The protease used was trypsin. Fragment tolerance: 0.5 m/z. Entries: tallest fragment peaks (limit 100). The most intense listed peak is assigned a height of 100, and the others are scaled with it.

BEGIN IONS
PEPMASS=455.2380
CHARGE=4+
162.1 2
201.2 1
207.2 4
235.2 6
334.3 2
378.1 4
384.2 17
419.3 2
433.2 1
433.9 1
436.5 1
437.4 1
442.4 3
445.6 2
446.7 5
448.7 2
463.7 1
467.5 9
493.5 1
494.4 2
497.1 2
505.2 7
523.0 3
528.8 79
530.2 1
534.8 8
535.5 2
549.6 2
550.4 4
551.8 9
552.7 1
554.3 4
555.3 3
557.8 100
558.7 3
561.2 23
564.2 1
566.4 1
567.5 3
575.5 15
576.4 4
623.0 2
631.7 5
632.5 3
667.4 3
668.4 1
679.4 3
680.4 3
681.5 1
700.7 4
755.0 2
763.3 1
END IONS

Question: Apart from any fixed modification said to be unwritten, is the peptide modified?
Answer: The answer is no.

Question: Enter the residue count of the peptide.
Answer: 15 amino acid residues.

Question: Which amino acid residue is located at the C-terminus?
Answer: Lysine, written K.

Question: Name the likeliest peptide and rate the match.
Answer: FSAIHEFQNLHAIYK (prob. 0.99)

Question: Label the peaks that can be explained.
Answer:
| m/z | ion |
|---|---|
| 207.2 | a2 |
| 235.2 | b2 |
| 419.3 | b4 |
| 467.5 | y11³⁺ |
| 494.4 | y4 |
| 528.8 | y13³⁺ or b9-H2O²⁺ |
| 551.8 | y14-H2O³⁺ |
| 557.8 | y14³⁺ |
| 567.5 | y9²⁺ |
| 667.4 | b6-H2O |
| 668.4 | b6-H2O iso1 |
| 755.0 | b13²⁺ |

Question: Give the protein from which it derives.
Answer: Glycogen [starch] synthase (CGI_10017418, K1QSC1), residues 274 to 288; the same sequence is also encoded elsewhere (other genes: 1).

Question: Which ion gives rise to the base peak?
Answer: What appears at m/z 557.8 is y14³⁺, namely the last 14 residues (SAIHEFQNLHAIYK), charge 3+.

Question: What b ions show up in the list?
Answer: b2, b4 and b13.